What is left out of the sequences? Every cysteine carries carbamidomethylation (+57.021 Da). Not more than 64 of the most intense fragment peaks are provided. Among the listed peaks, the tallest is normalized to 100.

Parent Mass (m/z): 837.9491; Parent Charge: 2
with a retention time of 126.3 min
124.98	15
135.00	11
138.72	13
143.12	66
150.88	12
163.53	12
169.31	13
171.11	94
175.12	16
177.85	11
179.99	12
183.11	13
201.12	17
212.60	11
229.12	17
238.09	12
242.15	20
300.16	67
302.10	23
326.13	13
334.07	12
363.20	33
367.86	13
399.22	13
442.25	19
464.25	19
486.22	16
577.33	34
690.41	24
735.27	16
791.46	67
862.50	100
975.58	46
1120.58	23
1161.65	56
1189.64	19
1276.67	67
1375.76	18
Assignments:
862.50: y8+
171.11: b2+
1276.67: y12+
300.16: b3+
791.46: y7+
143.12: a2+
1161.65: y11+
975.58: y9+
577.33: y5+
363.20: y3+
690.41: y6+
302.10: DGE internal
464.25: y4+
229.12: VE internal
201.12: VE-CO internal
175.12: y1+
399.22: b4+
Leading candidate: AVEVDGELATILTSTR (99%)
PTMs: none; Precursor error: +0.0 ppm; Cleavages seen: 12 of 15; Protein's organism: Sparus aurata; Observed mass: 1673.884 Da; Order not fixed by the main ion series: A1-V2, G6-E7, S14-T15

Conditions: Species sampled: Sparus aurata. Recorded for this sample: material: liver; trial: net handling; time: 45 days. The enzyme used for digestion was trypsin. Spectrometer: Q Exactive.